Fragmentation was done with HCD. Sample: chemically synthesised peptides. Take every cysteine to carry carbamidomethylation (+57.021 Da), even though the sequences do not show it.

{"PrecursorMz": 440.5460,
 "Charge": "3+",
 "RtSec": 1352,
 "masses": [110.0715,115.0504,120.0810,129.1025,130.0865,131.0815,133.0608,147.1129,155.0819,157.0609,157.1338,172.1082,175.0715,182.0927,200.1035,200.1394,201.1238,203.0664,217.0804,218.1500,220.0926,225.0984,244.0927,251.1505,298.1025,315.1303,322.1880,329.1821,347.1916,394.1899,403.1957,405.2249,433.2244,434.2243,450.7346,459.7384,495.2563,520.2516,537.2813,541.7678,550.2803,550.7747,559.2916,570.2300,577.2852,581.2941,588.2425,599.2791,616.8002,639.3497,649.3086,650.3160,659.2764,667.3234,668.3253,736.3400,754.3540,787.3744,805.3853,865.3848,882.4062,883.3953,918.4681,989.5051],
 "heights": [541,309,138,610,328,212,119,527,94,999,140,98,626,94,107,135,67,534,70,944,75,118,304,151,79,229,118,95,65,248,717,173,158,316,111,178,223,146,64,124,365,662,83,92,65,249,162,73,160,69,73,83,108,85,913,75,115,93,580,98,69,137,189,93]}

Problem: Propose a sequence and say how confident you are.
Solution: SDQALHSFSEAK (99%)

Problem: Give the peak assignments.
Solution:
110.0715: Imm-H
120.0810: Imm-F
129.1025: y1-H2O
130.0865: y1-NH3
147.1129: y1
172.1082: int QA-CO
175.0715: a2
200.1035: int QA
200.1394: y2-H2O
201.1238: y2-NH3
203.0664: b2
217.0804: int SE
218.1500: y2
225.0984: int HS
244.0927: int DQ
251.1505: int LH
315.1303: int DQA
322.1880: int ALH
329.1821: y3-H2O
347.1916: y3
394.1899: y7-H2O++
403.1957: y7++
434.2243: y4
450.7346: y8-H2O++
459.7384: y8++
495.2563: y9++
550.2803: y10-H2O++
550.7747: y10-NH3++
559.2916: y10++
581.2941: y5
616.8002: y11++
650.3160: y6-H2O
668.3253: y6
787.3744: y7-H2O
805.3853: y7
918.4681: y8
989.5051: y9

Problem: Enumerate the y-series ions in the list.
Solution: y1, y2, y3, y4, y5, y6, y7, y8, y9, y10 and y11.

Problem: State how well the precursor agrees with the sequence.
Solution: We calculate m/z 440.5457, so the error is +0.6 ppm.

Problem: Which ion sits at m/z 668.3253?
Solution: You are looking at y6 at m/z 668.3253, which corresponds to the last 6 residues (SFSEAK), charge 1+.